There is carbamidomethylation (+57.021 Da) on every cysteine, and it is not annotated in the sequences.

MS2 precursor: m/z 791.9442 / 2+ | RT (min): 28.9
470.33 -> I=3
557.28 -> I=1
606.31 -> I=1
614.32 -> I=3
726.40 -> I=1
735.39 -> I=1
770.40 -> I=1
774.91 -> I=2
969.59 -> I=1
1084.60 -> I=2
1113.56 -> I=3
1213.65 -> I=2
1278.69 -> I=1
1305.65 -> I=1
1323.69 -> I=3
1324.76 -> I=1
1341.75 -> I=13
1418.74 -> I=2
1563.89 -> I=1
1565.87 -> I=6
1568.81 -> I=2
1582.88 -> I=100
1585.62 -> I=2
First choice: LQKEDNGTLNPLLK
Confidence in the match: near certain, 99%
Mods: none
Theoretical neutral mass: 1581.8726 Da
Mass error: +0.8 ppm
Cleavages seen: 7 of 13
From protein: D-methionine transport system ATP-binding protein (SAMN05444388_11836, A0A1M5VKZ0)
Location: 257-270
Organism: Flavobacterium johnsoniae
Precursor neutral mass: 1581.874 Da
Fragment assignments: 470.33 -> y(4)+, 969.59 -> y(9)+, 1084.60 -> y(10)+, 1213.65 -> y(11)+, 1341.75 -> y(12)+, 735.39 -> y(13)++, 614.32 -> b(5)+, 1113.56 -> b(10)+, 557.28 -> b(10)++, 1323.69 -> b(12)+, 726.40 -> y(13)-H2O++, 1418.74 -> b(13)-H2O+, 1582.88 -> precursor+

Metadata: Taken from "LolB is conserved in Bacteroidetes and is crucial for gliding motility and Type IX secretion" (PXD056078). Origin (species): Flavobacterium johnsoniae. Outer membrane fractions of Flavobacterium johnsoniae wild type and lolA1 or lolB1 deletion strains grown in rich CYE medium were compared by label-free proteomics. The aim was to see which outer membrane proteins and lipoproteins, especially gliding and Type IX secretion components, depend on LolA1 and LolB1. The peptides come from proteins digested with trypsin. The mass spectrometer was timsTOF Pro.